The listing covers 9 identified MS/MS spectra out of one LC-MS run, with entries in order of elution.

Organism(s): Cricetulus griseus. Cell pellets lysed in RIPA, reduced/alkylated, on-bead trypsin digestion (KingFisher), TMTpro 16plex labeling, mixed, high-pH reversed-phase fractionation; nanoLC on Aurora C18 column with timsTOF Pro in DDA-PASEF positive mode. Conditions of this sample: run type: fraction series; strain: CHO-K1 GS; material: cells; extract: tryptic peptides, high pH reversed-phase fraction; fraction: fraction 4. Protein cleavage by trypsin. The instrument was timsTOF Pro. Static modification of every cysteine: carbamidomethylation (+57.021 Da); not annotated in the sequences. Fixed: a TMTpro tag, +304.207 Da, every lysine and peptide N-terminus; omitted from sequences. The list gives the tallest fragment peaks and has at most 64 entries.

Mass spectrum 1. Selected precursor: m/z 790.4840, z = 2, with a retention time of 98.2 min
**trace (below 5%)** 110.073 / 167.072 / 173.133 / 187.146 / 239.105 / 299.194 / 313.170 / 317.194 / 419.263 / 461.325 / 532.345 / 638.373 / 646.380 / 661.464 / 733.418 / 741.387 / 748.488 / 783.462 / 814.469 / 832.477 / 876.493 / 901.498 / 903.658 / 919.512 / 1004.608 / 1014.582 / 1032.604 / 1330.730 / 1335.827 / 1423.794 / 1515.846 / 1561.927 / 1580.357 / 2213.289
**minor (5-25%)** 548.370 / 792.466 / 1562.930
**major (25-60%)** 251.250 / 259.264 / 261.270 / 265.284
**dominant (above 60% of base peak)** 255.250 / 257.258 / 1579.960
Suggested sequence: NLNSVSIPK
Est. probability: 90%
Other candidates: none in contention
Chemical formula: C58[13C]14H124N14[15N]4O20
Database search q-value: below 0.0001
Marked peaks: 548.370 y2, 661.464 y3, 748.488 y4, 419.263 b1, 532.345 b2, 646.380 b3, 733.418 b4, 832.477 b5, 919.512 b6, 1032.604 b7, 814.469 b5-H2O, 901.498 b6-H2O, 1014.582 b7-H2O, 1004.608 a7, 1579.960 precursor

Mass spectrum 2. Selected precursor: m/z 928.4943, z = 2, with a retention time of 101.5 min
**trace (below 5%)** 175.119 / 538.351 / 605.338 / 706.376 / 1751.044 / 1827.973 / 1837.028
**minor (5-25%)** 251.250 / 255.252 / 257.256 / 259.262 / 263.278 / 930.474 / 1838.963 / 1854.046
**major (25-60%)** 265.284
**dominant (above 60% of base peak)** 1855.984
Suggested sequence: NWTFSSQYSK
Est. probability: 90%
Other candidates: none in contention
Chemical formula: C73[13C]14H128N16[15N]4O24
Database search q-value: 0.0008
Organism: Cricetulus griseus
Marked peaks: 538.351 y2, 605.338 b2, 706.376 b3, 1855.984 precursor

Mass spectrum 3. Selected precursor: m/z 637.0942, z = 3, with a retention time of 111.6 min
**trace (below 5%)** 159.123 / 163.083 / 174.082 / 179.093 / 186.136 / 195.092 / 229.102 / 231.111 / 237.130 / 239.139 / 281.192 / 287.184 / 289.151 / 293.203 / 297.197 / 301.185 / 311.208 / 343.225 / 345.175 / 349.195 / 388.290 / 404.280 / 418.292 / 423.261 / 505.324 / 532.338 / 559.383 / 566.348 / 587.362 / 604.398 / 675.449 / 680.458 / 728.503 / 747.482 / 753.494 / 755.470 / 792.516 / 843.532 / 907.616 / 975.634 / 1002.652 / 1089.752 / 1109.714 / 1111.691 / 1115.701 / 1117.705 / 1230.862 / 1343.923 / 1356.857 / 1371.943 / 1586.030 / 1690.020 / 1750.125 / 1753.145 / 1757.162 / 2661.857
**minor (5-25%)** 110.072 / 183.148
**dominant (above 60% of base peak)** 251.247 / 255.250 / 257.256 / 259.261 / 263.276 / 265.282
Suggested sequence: VKAPLLLKD
Est. probability: 90%
Other candidates: none in contention
Chemical formula: C71[13C]21H160N14[15N]6O21
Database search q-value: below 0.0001
Organism: Cricetulus griseus
Marked peaks: 566.348 y2, 792.516 y4, 1002.652 y6, 753.494 y8++, 404.280 b1, 907.616 b3, 559.383 b5++, 1230.862 b6, 1343.923 b7

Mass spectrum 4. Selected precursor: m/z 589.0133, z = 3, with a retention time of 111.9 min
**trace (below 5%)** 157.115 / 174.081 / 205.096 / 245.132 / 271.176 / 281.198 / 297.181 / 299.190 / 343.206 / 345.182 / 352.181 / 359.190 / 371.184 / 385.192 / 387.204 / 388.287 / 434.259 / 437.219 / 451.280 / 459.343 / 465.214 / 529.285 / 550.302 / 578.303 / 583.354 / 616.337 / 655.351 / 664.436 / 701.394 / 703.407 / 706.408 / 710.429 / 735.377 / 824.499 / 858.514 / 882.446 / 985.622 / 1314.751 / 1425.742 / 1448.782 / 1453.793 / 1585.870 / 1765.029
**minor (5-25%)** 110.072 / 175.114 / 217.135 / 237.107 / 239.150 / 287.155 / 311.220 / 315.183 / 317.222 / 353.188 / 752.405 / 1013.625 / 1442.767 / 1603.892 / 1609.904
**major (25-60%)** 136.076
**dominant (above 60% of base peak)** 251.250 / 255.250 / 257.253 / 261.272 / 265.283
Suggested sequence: EKFPFGYIR
Est. probability: 90%
Other candidates: none in contention
Chemical formula: C73[13C]14H131N15[15N]4O19
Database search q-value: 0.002
Organism: Cricetulus griseus
Marked peaks: 655.351 y5, 752.405 y6, 434.259 b1, 1013.625 b3, 1314.751 b6, 271.176 y2-NH3, 735.377 y6-NH3, 882.446 y7-NH3, 985.622 a3, 1765.029 precursor, 136.076 immonium Y

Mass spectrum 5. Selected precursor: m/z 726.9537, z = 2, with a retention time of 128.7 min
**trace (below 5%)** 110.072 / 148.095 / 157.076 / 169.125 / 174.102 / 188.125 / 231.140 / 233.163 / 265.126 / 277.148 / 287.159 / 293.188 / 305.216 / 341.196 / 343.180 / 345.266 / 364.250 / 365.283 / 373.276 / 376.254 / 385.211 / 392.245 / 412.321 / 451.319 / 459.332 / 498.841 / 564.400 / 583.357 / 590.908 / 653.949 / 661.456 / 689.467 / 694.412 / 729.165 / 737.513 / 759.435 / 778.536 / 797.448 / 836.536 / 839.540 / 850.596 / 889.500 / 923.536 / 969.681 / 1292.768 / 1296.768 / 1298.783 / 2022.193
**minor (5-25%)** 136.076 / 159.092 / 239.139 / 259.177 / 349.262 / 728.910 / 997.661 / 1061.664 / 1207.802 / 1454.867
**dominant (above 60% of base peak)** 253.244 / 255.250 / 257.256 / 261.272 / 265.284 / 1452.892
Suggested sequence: SPWTLLK
Est. probability: 90%
Other candidates: none in contention
Chemical formula: C57[13C]14H115N11[15N]4O16
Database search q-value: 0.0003
Organism: Cricetulus griseus
Marked peaks: 451.319 y1, 564.400 y2, 778.536 y4, 1061.664 y6, 392.245 b1, 889.500 b5, 364.250 a1, 1452.892 precursor, 159.092 immonium W, 305.216 intact tag

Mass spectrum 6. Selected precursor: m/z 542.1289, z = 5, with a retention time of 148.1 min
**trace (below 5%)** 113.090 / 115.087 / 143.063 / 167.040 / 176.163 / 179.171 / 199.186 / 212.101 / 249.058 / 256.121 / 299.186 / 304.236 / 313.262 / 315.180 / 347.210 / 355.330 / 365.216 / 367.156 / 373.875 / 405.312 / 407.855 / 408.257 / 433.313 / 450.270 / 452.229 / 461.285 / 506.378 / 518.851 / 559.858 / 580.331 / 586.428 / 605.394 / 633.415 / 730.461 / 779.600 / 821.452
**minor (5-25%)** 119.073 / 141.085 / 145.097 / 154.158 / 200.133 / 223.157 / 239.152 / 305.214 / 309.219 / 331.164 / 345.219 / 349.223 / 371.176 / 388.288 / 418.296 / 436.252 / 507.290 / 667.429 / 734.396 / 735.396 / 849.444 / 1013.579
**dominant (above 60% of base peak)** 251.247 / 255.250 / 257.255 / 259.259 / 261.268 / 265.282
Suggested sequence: MALDNLLANLPQAKPGK
Est. probability: 90%
Other candidates: none in contention
Chemical formula: C103[13C]21H211N25[15N]6O32S
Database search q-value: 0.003
Organism: Cricetulus griseus
Marked peaks: 605.394 y3, 667.429 y7++, 436.252 b1, 507.290 b2, 735.396 b4, 849.444 b5, 408.257 a1, 821.452 a5, 305.214 intact tag

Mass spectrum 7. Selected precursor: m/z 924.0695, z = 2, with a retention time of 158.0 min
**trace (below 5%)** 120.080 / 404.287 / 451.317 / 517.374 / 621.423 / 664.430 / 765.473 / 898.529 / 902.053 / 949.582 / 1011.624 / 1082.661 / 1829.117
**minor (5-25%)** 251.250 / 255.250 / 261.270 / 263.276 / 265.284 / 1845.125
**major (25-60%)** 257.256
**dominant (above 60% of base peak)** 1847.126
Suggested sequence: VLFTALNYGLK
Est. probability: 90%
Other candidates: none in contention
Chemical formula: C76[13C]14H145N15[15N]4O21
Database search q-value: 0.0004
Marked peaks: 451.317 y1, 621.423 y3, 898.529 y5, 1011.624 y6, 1082.661 y7, 404.287 b1, 517.374 b2, 664.430 b3, 765.473 b4, 1847.126 precursor, 120.080 immonium F

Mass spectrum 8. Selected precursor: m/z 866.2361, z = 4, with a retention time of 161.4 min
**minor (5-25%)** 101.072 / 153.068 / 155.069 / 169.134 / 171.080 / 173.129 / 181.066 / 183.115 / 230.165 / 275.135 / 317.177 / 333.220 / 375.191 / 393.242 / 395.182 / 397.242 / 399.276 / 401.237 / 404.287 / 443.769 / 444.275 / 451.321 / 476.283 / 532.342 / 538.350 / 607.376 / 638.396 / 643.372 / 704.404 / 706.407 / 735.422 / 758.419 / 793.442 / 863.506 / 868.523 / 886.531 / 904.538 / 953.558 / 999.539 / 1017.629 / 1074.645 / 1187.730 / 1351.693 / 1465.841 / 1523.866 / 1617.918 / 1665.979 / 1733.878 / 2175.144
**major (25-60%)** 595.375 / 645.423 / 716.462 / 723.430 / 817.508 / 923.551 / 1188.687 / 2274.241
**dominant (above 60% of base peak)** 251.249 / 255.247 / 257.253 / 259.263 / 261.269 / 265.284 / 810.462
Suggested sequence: VQLATSIGNPPVSLLQQCTNILSQGSK
Est. probability: 99%
Other candidates: none in contention
Chemical formula: C138[13C]14H259N37[15N]4O47S
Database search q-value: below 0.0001
Organism: Cricetulus griseus
Marked peaks: 451.321 y1, 538.350 y2, 595.375 y3, 723.430 y4, 810.462 y5, 923.551 y6, 2274.241 y18, 404.287 b1, 532.342 b2, 645.423 b3, 716.462 b4, 817.508 b5, 904.538 b6, 1017.629 b7, 1074.645 b8, 1188.687 b9, 706.407 y4-NH3, 793.442 y5-NH3, 886.531 b6-H2O, 397.242 internal PVSL, 607.376 internal PPVSLL, 101.072 immonium Q

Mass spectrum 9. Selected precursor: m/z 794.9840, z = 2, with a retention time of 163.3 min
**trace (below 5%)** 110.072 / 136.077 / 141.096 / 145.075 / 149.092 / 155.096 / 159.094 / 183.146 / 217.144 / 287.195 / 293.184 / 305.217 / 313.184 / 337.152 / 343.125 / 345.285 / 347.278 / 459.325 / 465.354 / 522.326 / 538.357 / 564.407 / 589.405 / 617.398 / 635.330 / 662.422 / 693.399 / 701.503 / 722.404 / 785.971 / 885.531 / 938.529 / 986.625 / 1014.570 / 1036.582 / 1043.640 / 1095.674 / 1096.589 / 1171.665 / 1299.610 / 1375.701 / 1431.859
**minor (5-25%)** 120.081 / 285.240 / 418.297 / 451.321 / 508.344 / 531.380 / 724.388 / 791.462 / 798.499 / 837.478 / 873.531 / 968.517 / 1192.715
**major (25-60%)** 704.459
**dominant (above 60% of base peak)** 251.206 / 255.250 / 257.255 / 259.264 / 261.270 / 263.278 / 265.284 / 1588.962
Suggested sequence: IIMEFLSK
Est. probability: 90%
Other candidates: none in contention
Chemical formula: C62[13C]14H127N11[15N]4O18S
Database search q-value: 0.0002
Marked peaks: 451.321 y1, 798.499 y4, 1171.665 y7, 418.297 b1, 531.380 b2, 662.422 b3, 791.462 b4, 938.529 b5, 785.971 precursor-H2O++, 1588.962 precursor, 120.081 immonium F